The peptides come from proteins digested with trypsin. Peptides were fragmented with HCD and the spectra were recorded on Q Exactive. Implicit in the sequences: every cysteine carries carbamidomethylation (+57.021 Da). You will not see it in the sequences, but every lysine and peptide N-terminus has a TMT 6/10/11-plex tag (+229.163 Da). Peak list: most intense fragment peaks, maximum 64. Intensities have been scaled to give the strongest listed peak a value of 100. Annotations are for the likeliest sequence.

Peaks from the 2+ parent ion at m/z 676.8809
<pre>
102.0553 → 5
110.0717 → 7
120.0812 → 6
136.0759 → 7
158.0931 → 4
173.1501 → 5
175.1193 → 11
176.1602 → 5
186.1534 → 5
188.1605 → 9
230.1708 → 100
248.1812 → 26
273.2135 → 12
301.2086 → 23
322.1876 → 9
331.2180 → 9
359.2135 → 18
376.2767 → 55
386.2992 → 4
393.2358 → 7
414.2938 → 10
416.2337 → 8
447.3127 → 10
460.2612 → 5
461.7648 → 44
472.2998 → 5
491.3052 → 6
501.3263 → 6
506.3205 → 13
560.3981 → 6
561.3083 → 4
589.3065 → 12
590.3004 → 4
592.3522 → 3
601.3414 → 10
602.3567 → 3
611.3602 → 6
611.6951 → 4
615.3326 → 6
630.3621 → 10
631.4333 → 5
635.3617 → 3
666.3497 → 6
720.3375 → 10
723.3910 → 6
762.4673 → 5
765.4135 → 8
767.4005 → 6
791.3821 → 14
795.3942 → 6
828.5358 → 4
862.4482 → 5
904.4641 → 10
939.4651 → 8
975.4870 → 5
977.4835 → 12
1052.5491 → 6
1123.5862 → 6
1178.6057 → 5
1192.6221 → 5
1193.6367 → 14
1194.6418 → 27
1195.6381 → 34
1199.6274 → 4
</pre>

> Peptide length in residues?
Peptide length = 8 residues.

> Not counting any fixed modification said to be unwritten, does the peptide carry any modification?
No modification to report.

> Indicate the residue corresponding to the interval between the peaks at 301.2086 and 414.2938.
A difference of 113.0852 is observed; it matches leucine or isoleucine (L/I), residue mass 113.0841.

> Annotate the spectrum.
376.2767 → y1
491.3052 → y2
592.3522 → y3
723.3910 → y4
939.4651 → y6
1052.5491 → y7
301.2086 → b1
414.2938 → b2
501.3263 → b3
630.3621 → b4
862.4482 → b6
977.4835 → b7
273.2135 → a1
386.2992 → a2
102.0553 → immonium E
230.1708 → tag ion

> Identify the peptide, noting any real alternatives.
AISEMTDK (confidence 0.99)

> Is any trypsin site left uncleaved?
The peptide contains none.